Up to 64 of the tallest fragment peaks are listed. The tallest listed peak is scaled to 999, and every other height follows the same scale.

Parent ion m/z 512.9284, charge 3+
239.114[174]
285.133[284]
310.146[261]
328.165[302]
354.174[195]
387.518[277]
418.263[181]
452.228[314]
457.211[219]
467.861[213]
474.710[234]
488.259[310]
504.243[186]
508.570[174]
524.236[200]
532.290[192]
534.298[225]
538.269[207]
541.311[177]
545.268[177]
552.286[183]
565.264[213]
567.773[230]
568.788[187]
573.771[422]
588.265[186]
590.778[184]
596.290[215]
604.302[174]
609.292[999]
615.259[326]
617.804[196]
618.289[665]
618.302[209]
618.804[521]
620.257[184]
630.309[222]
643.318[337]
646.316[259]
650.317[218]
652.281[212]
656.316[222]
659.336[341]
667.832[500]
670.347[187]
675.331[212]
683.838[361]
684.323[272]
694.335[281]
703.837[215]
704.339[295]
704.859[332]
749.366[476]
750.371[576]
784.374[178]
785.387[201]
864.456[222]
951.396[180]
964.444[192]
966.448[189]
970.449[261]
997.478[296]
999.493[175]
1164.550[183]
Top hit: GLSNHFQVNHTVAL
Posterior probability: 98%
Competing matches: none close
Mods: none | Theoretical neutral mass: 1535.7845 Da | Bond coverage: 7 of 13 | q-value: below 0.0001 | Neutral mass: 1535.763 Da | Order taken from the database: G1-L2, S3-F6, V8-N9, A13-L14
Fragment assignments:
* 609.292 = b11-H2O(2+)
* 667.832 = b12(2+)
* 683.838 = y12(2+)
* 997.478 = b9
* 694.335 = b13-H2O(2+)
* 567.773 = b10(2+)
* 656.316 = b6
* 864.456 = y8-NH3
* 675.331 = y12-NH3(2+)
* 618.302 = b11(2+)
* 354.174 = b4-H2O
* 784.374 = b7

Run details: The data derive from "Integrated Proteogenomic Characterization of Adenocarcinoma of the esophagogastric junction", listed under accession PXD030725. This one is from Homo sapiens. Conditions of this sample: material: esophagogastric junction tissue. Digestion enzyme: trypsin. Recorded on autoflex.